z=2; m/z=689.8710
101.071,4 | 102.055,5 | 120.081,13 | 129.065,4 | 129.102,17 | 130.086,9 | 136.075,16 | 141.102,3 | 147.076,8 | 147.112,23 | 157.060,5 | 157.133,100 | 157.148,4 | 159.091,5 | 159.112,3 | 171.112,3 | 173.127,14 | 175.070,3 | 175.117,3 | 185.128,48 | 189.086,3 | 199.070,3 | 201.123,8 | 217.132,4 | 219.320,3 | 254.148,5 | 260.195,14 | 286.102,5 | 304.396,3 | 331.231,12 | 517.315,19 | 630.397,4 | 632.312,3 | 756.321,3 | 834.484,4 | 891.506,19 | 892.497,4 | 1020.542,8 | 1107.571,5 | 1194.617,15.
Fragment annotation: [(147.112, "y1"), (260.195, "y2"), (331.231, "y3"), (517.315, "y4"), (630.397, "y5"), (834.484, "y7"), (891.506, "y8"), (1020.542, "y9"), (1107.571, "y10"), (1194.617, "y11"), (185.128, "b2"), (129.102, "y1-H2O"), (130.086, "y1-NH3"), (254.148, "b3-H2O"), (157.133, "a2"), (147.076, "internal-SS-CO"), (157.060, "internal-SS-H2O"), (173.127, "internal-LS-CO"), (175.070, "internal-SS"), (201.123, "internal-LS"), (102.055, "imm(E)"), (120.081, "imm(F)"), (159.091, "imm(W)")]
Leading candidate: ALSSEGGFIWALK
ID confidence: very high
Alternative assignments: nothing close
Modifications: none; Molecular formula: C65H99N15O18; Error: -1.3 ppm; Explained intensity: 84%; Termini: one end was not made by the enzyme

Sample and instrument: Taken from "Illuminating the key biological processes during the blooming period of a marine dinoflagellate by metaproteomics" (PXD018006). Species: Prorocentrum donghaiense. Recorded for this sample: material: cells (field phytoplankton); setting: coastal sea, dinoflagellate bloom area; extract: tryptic peptides, high-pH reversed-phase fraction. Protease for the digest: trypsin. Setup: Q Exactive HF, HCD.